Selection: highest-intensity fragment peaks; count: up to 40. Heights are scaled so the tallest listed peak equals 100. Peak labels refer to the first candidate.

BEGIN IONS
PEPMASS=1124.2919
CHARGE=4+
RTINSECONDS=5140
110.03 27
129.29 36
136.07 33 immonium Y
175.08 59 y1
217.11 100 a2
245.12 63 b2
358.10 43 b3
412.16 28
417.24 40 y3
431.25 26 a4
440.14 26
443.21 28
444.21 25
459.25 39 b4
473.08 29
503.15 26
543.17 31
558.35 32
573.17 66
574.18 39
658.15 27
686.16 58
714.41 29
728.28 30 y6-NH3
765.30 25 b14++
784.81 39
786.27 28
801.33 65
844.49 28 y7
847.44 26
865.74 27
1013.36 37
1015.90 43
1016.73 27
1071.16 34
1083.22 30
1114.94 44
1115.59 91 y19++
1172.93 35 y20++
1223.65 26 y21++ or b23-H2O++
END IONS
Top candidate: MILTDGKPQVDDDTGLVSYTDAQGNEMQINRDEVSQIIER
Chance of being right: 90%
Modifications: none
Explained intensity: 41%
Cleavages seen: 9 of 39
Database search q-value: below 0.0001
Measured neutral mass: 4493.138 Da

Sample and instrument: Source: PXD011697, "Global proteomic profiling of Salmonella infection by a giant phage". Material from Salmonella phage SPN3US was analysed. Conditions of this sample: material: cells; medium: M9CA medium with glucose. Proteins were subjected to digestion with trypsin. Acquired on Orbitrap Fusion Lumos. Fragment masses are of low resolution, good to about 0.5 m/z.